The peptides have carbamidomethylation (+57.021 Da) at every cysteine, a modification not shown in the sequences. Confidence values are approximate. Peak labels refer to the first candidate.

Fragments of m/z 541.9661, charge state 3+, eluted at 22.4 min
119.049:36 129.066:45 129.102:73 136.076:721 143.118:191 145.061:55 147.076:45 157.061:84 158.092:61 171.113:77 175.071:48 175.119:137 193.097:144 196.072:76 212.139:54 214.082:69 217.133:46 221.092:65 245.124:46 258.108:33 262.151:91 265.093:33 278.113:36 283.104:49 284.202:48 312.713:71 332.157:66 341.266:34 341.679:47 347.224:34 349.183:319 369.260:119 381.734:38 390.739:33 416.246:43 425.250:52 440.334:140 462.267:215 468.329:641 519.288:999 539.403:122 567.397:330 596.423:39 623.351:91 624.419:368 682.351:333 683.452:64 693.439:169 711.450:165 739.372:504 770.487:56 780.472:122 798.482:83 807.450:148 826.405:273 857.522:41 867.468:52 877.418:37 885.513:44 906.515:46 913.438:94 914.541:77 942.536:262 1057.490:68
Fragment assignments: 136.076 is immonium Y; 143.118 is int GL-CO; 145.061 is int GS; 147.076 is int SS-CO; 157.061 is int SS-H2O; 158.092 is y1-NH3; 171.113 is int GL; 175.071 is int SS; 175.119 is y1; 193.097 is int GY-CO; 221.092 is int GY; 245.124 is y2-NH3; 262.151 is y2; 278.113 is int GYG; 284.202 is b5 2+; 312.713 is b6 2+; 332.157 is y3-NH3; 341.266 is a3; 341.679 is y6 2+; 347.224 is b7-H2O 2+; 349.183 is y3; 369.260 is b3; 390.739 is b8-H2O 2+; 440.334 is a4; 462.267 is y4; 468.329 is b4; 519.288 is y5; 539.403 is a5; 567.397 is b5; 596.423 is a6; 624.419 is b6; 682.351 is y6; 683.452 is a7; 693.439 is b7-H2O; 711.450 is b7; 739.372 is y7; 770.487 is a8; 780.472 is b8-H2O; 798.482 is b8; 826.405 is y8; 857.522 is a9; 885.513 is b9; 913.438 is y9; 914.541 is a10; 942.536 is b10; 1057.490 is y11
Likeliest peptide: RVLVVGSSSGYGLSSR [99%]
Formula: C69H118N22O23; Precursor mass error: +1.5 ppm; Intensity explained: 88%; Bonds covered: 13 of 15; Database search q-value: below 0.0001; Protein: Enoyl-[acyl-carrier-protein] reductase [NADH] (fabV, B6EHQ2); Species: Aliivibrio salmonicida

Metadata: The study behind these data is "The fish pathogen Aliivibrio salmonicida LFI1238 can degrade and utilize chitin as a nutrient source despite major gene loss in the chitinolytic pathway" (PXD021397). The sample is from Aliivibrio salmonicida LFI1238. The sample: strain: LFI1238; medium: minimal medium with 1% beta-chitin as sole carbon source; time: mid-exponential phase. The digesting enzyme was trypsin. For these measurements the instrument was Q Exactive and fragmentation was done by HCD.